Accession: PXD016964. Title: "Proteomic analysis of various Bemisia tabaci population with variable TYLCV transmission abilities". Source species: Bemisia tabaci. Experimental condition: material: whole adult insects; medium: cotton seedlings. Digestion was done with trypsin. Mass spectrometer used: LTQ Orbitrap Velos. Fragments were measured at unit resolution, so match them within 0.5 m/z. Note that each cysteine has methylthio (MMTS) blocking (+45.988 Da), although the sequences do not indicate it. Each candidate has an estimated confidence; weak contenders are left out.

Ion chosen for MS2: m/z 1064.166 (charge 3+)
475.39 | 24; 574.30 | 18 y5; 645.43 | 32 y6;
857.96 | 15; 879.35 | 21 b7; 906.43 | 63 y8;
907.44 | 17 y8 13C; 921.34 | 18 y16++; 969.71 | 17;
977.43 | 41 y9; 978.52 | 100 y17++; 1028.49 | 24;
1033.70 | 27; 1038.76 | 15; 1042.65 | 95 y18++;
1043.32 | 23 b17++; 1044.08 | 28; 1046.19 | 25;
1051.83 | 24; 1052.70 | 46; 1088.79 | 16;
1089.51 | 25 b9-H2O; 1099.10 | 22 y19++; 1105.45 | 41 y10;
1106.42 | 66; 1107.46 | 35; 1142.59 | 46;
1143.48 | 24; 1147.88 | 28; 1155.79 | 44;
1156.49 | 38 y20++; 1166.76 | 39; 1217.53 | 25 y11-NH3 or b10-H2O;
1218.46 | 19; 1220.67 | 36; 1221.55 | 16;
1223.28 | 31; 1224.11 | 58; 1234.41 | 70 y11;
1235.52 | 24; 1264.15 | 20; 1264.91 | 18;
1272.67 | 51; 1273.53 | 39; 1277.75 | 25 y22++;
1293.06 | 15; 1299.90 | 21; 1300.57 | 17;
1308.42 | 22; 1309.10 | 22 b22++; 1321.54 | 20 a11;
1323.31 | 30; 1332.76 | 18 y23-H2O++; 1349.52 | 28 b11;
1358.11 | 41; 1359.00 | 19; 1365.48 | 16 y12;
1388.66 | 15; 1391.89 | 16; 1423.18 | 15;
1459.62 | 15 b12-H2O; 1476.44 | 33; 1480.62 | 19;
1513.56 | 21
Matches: {"MFETQLEN[+0.9840]LQNQSFNMEQANFAVQSLK": 0.70, "MFETQ[+0.9840]LENLQNQSFNMEQANFAVQSLK": 0.10, "MFETQLENLQ[+0.9840]NQSFNMEQANFAVQSLK": 0.10, "other": 0.10}
From protein: Charged multivesicular body protein 5 (BEMITA_LOCUS8003, A0A9P0ACZ9) | Position in protein: 74-100 | Species: Bemisia tabaci | Precursor neutral mass: 3189.476 Da